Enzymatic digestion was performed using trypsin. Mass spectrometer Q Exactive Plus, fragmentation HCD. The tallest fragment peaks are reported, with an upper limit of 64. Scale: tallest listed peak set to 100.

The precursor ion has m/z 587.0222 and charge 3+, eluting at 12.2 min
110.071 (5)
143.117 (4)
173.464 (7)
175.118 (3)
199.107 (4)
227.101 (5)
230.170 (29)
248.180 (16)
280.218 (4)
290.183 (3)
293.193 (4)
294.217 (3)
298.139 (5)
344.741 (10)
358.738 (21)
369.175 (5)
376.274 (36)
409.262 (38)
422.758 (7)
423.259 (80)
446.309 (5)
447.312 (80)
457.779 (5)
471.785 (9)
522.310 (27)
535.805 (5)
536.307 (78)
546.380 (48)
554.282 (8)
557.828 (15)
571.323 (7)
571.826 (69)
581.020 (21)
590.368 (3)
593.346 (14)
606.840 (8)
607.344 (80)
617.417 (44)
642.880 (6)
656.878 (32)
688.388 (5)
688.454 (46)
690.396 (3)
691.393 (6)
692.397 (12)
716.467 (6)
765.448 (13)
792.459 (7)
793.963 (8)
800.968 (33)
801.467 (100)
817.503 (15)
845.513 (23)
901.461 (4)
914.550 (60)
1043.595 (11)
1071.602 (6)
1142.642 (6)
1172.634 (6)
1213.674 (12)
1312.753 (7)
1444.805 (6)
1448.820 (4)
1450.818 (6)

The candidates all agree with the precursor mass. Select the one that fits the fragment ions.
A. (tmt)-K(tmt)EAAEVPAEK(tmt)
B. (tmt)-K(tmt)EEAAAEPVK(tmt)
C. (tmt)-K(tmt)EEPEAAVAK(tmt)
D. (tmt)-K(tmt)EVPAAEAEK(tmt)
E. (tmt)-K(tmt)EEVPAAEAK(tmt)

C. b and y ion matches: 8 for A, 12 for B, 25 for C, 8 for D and 15 for E.

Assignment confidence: very high, 99%
Peak assignments:
  199.107 int EP-CO
  227.101 int EP
  230.170 intact tag
  294.217 b(1)²⁺
  298.139 int PEA
  358.738 b(2)²⁺
  369.175 int PEAA
  376.274 y(1)
  423.259 b(3)²⁺
  447.312 y(2)
  457.779 y(7)²⁺
  471.785 b(4)²⁺
  536.307 b(5)²⁺
  546.380 y(3)
  571.826 b(6)²⁺
  581.020 precursor-H2O³⁺
  607.344 b(7)²⁺
  617.417 y(4)
  656.878 b(8)²⁺
  688.454 y(5)
  692.397 b(9)²⁺
  716.467 b(2)
  817.503 y(6)
  845.513 b(3)
  914.550 y(7)
  1043.595 y(8)
  1071.602 b(5)
  1142.642 b(6)
  1172.634 y(9)
  1213.674 b(7)
  1312.753 b(8)